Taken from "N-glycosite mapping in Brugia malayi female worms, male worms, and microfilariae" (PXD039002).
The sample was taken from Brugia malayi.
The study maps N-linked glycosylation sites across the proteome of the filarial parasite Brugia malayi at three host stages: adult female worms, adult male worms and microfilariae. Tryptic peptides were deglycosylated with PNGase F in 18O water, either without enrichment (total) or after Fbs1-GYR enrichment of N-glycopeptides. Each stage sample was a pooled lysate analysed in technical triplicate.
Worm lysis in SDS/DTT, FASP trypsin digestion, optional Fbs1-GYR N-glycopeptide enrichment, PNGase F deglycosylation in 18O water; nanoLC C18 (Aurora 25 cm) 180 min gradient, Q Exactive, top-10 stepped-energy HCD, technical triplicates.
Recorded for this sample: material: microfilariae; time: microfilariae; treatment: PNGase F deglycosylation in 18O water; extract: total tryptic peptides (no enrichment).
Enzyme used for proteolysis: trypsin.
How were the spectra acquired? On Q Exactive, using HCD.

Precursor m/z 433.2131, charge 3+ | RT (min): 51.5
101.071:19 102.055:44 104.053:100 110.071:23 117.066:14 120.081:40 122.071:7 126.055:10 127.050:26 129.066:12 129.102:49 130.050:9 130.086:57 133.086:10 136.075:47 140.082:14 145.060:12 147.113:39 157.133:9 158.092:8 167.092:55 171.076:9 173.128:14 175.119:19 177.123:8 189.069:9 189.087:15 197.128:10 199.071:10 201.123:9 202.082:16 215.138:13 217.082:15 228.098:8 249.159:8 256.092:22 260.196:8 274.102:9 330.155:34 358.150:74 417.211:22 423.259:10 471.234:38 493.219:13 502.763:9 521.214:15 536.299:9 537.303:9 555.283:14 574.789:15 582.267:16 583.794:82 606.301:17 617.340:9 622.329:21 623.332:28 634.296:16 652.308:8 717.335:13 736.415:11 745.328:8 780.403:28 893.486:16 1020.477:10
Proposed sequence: MGSEIYH[+57.0215]YLK
Conf.: good
PTMs: carbamidomethylation on H7
Chemical formula: C59H88N14O17S
Monoisotopic mass: 1296.6173 Da
Precursor error: +0.2 ppm
Bond coverage: 8 of 9
Order not shown by the fragments: S3-E4
Explained peaks: y1 147.113, y2 260.196, y3 423.259, y4 617.340, y5 780.403, y6 893.486, y8++ 555.283, y9++ 583.794, b2 189.069, y1-H2O 129.102, y1-NH3 130.086, y7-H2O++ 502.763, y9-H2O++ 574.789, internal GSE-H2O 256.092, internal GSE 274.102, internal IYH[+57.0215] 471.234, internal YH[+57.0215]Y 521.214, internal IYH[+57.0215]Y 634.296, immonium E 102.055, immonium M 104.053, immonium H 110.071, immonium Y 136.075